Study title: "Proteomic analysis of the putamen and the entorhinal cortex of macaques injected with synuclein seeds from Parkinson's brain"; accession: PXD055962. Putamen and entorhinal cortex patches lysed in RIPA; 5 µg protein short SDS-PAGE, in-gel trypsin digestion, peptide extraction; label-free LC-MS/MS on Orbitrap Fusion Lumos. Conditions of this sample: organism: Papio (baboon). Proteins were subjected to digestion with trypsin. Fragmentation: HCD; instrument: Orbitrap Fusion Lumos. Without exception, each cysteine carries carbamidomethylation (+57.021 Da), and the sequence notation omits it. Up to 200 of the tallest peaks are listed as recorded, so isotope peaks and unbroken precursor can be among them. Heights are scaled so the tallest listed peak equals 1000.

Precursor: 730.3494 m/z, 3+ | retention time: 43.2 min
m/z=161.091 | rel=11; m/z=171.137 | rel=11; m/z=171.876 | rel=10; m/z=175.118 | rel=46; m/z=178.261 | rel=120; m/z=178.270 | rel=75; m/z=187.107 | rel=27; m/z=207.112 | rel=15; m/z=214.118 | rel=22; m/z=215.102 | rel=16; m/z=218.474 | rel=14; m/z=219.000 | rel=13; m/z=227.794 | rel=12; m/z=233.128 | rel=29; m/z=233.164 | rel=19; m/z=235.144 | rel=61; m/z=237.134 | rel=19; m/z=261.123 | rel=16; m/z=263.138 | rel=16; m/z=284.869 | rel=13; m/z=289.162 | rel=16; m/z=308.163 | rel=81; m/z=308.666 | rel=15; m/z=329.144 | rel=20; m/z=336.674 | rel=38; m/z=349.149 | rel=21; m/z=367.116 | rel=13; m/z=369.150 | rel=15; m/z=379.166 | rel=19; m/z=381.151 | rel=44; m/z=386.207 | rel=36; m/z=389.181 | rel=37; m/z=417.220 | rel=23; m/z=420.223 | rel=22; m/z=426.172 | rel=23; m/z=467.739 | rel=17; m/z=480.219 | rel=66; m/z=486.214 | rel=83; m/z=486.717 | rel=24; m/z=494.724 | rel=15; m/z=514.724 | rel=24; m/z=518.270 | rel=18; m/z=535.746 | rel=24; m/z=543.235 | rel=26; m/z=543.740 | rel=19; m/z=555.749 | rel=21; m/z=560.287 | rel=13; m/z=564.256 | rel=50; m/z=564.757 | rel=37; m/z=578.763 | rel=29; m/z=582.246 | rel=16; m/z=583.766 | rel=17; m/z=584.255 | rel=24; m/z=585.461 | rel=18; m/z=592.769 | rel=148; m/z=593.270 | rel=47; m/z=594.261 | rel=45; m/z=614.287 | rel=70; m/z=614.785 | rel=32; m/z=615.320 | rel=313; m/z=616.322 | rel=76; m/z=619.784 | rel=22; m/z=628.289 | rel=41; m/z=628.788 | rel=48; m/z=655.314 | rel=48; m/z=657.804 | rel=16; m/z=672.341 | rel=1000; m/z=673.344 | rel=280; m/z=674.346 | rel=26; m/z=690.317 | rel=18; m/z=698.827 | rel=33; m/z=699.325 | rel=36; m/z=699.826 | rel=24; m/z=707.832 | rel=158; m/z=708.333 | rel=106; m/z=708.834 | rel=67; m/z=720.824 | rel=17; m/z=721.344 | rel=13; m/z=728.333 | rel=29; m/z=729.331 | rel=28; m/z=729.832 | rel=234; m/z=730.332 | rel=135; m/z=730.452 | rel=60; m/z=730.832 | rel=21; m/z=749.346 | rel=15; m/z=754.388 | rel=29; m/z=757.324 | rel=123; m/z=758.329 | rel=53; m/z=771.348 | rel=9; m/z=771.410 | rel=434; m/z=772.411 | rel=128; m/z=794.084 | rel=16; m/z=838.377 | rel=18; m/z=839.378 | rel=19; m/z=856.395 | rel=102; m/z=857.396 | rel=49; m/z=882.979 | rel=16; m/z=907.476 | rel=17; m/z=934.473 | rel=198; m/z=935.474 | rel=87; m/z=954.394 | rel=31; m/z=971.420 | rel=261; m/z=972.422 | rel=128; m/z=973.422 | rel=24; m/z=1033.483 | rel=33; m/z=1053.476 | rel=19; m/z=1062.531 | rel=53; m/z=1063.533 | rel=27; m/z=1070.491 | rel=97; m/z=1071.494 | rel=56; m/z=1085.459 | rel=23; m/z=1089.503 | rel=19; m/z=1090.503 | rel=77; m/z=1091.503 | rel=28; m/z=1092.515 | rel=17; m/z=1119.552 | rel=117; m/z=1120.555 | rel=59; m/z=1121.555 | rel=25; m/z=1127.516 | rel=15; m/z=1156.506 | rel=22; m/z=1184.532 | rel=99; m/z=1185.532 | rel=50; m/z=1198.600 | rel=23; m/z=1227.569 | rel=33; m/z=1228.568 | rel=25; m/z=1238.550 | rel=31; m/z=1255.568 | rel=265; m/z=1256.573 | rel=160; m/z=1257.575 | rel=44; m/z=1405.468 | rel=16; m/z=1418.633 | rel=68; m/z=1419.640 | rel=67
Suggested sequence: NEHVNYVDVGGAYVGPTQNR (99%)
Formula: C94H141N29O32 | Calculated mass: 2188.0297 Da | Share of listed intensity explained: 74% | Cleavages seen: 17 of 19 | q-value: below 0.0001
Marked peaks:
| m/z | ion |
|---|---|
| 672.341 | y6 |
| 771.410 | y7 |
| 615.320 | y5 |
| 673.344 | y6 isotope |
| 1255.568 | b12 |
| 971.420 | b8 |
| 934.473 | y8 |
| 1256.573 | b12 isotope |
| 592.769 | b11++ |
| 972.422 | b8 isotope |
| 772.411 | y7 isotope |
| 757.324 | b6 |
| 1119.552 | y11 |
| 856.395 | b7 |
| 1184.532 | b11 |
| 1070.491 | b9 |
| 935.474 | y8 isotope |
| 486.214 | b8++ |
| 308.163 | y5++ |
| 616.322 | y5 isotope |
| 1418.633 | b13 |
| 1419.640 | b13 isotope |
| 480.219 | b4 |
| 235.144 | internal-YV-CO |
| 1120.555 | y11 isotope |
| 1071.494 | b9 isotope |
| 1062.531 | y10 |
| 758.329 | b6 isotope |
| 1185.532 | b11 isotope |
| 564.256 | b10++ |
| 857.396 | b7 isotope |
| 655.314 | y6-NH3 |
| 628.788 | b12++ isotope |
| 593.270 | b11++ isotope |
| 175.118 | y1 |
| 594.261 | b5 |
| 381.151 | b3 |
| 1257.575 | b12 2nd isotope |
| 628.289 | b12++ |
| 336.674 | y6++ |
| 564.757 | b10++ isotope |
| 386.207 | y7++ |
| 1227.569 | a12 |
| 954.394 | b8-NH3 |
| 1238.550 | b12-NH3 |
| 754.388 | y7-NH3 |
| 729.331 | a6 |
| 187.107 | internal-VD-CO |
| 1063.533 | y10 isotope |
| 674.346 | y6 2nd isotope |
| 1228.568 | a12 isotope |
| 1121.555 | y11 2nd isotope |
| 486.717 | b8++ isotope |
| 535.746 | b9++ |
| 973.422 | b8 2nd isotope |
| 584.255 | b11-NH3++ |
| 417.220 | y3 |
| 214.118 | internal-VN |
| 349.149 | internal-GGAY |
| 555.749 | b10-NH3++ |
| 329.144 | internal-DVGG |
| 379.166 | b6++ |
| 237.134 | internal-HV |
| 839.378 | b7-H2O isotope |
| 518.270 | y4 |
| 838.377 | b7-H2O |
| 467.739 | y8++ |
| 583.766 | b11-H2O++ |
| 215.102 | internal-VD |
| 289.162 | y2 |
| 263.138 | internal-YV |
| 1127.516 | b10 |
| 308.666 | y5++ isotope |